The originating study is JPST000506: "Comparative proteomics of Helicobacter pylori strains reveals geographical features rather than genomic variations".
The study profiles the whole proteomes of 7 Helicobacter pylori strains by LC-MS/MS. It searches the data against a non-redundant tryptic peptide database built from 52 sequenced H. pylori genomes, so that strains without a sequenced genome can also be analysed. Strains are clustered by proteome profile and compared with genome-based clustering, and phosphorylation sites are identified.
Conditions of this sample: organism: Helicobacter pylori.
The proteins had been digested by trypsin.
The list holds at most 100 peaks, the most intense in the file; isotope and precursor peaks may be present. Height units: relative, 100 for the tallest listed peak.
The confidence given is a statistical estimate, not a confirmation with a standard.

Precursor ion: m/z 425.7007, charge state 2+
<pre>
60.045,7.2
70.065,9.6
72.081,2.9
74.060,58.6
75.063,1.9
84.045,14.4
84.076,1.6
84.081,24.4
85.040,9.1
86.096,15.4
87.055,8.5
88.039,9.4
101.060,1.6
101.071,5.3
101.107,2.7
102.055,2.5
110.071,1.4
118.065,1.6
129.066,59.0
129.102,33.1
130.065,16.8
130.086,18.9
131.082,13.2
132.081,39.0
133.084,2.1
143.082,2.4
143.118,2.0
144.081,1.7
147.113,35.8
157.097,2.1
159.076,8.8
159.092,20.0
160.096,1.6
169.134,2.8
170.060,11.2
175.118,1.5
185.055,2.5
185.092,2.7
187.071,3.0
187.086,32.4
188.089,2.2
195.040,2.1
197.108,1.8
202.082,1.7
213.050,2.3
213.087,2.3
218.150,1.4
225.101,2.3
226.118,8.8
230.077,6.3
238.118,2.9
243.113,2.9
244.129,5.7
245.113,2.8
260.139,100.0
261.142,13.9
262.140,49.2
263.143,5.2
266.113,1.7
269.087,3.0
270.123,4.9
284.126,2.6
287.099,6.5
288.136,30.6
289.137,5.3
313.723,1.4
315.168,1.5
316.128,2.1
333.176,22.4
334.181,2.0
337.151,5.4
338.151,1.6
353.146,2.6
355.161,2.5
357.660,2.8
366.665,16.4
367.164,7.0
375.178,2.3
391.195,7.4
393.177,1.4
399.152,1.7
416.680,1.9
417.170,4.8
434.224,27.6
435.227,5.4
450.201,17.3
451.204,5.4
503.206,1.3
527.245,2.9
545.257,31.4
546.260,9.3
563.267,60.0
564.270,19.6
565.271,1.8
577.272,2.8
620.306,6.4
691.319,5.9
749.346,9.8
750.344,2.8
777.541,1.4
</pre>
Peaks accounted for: y1+ +K (147.11) | y2+ +D (262.14) | y3+ +A (333.18) | y4+ +T (434.22) | y5+ +Q[Deamidated] (563.27) | y6+ +W (749.35) | y6++ (375.18) | b2+ +TW (288.14) | y1-H2O+ (129.10) | y1-NH3+ (130.09) | y2-H2O+ (244.13) | y2-NH3+ (245.11) | y3-H2O+ (315.17) | y5-H2O+ (545.26) | y6-NH3++ (366.67) | b2-H2O+ (270.12) | a1+ (74.06) | a2+ (260.14) | internal AD-CO (159.08) | internal AD (187.07) | internal WQ[Deamidated] (316.13) | K-NH3 immonium (84.08) | D immonium (88.04) | K immonium (101.11) | W immonium (159.09) | a1+ iso1 (75.06) | W immonium iso1 (160.10) | a2+ iso1 (261.14) | y2+ iso1 (263.14) | b2+ iso1 (289.14) | y3+ iso1 (334.18) | y6-NH3++ iso1 (367.16) | y4+ iso1 (435.23) | y5-H2O+ iso1 (546.26) | y5+ iso1 (564.27) | y5+ iso2 (565.27) | y6+ iso1 (750.34)
Peptide: TWQ[Deamidated]TADK
Est. probability: 0.99
Also possible: none close
Modified residues: deamidation on Q3
Calculated monoisotopic mass: 849.3868 Da
Share of listed intensity explained: 62%
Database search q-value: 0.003
Protein's organism: Helicobacter pylori